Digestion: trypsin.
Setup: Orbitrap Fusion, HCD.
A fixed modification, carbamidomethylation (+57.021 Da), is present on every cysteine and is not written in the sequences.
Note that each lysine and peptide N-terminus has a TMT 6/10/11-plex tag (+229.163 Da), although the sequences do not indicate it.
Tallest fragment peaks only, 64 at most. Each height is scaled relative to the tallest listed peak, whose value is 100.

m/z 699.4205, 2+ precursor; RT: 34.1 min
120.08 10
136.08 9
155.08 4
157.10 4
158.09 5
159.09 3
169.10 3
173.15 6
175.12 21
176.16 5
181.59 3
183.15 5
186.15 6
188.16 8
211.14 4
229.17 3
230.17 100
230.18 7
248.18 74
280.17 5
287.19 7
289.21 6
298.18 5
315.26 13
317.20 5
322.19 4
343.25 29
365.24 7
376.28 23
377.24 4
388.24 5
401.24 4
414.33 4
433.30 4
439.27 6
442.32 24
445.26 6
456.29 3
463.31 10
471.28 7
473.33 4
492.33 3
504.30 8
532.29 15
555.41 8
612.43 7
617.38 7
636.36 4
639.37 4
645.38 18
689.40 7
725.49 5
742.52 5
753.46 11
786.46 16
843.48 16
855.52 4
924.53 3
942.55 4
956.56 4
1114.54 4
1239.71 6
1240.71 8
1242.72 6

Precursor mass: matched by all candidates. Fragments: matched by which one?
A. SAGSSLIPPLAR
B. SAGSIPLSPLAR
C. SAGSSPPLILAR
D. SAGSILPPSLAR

B = SAGSIPLSPLAR. Number of matched b and y ions: 7 for A, 11 for B, 5 for C and 9 for D.

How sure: 99%
Assigned peaks: y1-17 at 158.09 | y1 at 175.12 | cleaved tag at 230.17 | a1 at 289.21 | b1 at 317.20 | y7^2 at 377.24 | b2 at 388.24 | y4-17 at 439.27 | b3 at 445.26 | y4 at 456.29 | a4 at 504.30 | b4 at 532.29 | a5 at 617.38 | b5 at 645.38 | y7 at 753.46 | b7 at 855.52 | b8-18 at 924.53 | b8 at 942.55